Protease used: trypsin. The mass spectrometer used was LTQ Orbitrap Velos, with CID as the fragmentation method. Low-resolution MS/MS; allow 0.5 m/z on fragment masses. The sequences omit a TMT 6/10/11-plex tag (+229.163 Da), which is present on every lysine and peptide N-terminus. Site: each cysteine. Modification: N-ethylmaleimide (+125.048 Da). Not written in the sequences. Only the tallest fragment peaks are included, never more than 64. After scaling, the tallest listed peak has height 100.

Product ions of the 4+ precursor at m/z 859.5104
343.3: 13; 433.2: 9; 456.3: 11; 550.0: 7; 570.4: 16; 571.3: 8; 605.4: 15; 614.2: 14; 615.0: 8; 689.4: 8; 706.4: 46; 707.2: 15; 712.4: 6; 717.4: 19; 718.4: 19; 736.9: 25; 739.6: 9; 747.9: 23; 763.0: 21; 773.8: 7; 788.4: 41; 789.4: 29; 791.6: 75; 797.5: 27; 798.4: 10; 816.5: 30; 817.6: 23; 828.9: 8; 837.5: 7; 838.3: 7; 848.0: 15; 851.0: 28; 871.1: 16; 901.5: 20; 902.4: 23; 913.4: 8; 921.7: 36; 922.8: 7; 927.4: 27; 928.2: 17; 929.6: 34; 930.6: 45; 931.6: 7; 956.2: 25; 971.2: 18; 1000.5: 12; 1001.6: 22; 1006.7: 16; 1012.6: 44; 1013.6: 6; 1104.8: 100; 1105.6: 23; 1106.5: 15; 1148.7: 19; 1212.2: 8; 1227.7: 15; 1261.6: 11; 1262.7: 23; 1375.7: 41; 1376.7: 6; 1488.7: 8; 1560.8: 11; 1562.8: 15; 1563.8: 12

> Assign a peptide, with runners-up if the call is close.
HVNVEGFSQPVAVFLGIPFAKPPLGSLR, 90%

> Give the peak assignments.
433.2  b6++
614.2  b9++
706.4  y11++
712.4  b11++
736.9  y19+++
739.6  y7
747.9  b12++
763.0  y12++
791.6  y13++ or b5-NH3
797.5  b13++
837.5  a6
848.0  y14++
871.1  b14++
921.7  y15++
927.4  b15++
956.2  b16++
971.2  y16++
1006.7  y17++
1012.6  b7 or b17++
1104.8  y19++
1212.2  y21++
1227.7  b9

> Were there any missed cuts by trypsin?
Missed cleavages: none.